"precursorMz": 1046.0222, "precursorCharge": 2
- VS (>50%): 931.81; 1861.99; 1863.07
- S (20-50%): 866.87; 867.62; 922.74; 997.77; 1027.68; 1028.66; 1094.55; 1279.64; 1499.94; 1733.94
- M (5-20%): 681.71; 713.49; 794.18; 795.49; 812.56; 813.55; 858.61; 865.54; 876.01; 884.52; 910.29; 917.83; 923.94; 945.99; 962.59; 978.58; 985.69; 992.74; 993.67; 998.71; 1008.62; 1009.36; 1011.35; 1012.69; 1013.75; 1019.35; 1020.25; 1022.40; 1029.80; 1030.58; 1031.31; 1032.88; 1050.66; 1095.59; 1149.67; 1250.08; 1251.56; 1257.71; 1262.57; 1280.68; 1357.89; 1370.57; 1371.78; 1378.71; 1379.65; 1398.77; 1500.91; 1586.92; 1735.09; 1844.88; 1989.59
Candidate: LSASPQEVGKPYLESFQPN (prob. 0.99)
Explained intensity: 59%; Cleavages seen: 11 of 18; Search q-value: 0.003; Organism: Mus musculus; Cleavage: one end was not made by the enzyme
Ion assignments:
931.81,b17++
1863.07,b17 M+1
1861.99,b17
1094.55,y9
1279.64,y11
997.77,b10 or y8
1499.94,b14
1733.94,b16
866.87,y15++
1735.09,b16 M+1
812.56,b8
1370.57,b13
1280.68,y11 M+1
1095.59,y9 M+1
1257.71,b12
1500.91,b14 M+1
813.55,b8 M+1
945.99,y17++
1378.71,y12
795.49,b8-NH3
713.49,b7
1844.88,b17-NH3
1379.65,y12 M+1
1586.92,b15
1262.57,y11-NH3

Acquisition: Sample from Mus musculus. Sample details: run type: fraction series; material: brain; extract: whole proteome, in-gel tryptic digest; fraction: 3. Proteolysis was carried out with trypsin. Setup: LTQ Orbitrap, CID. Fragment masses are of low resolution, good to about 0.5 m/z.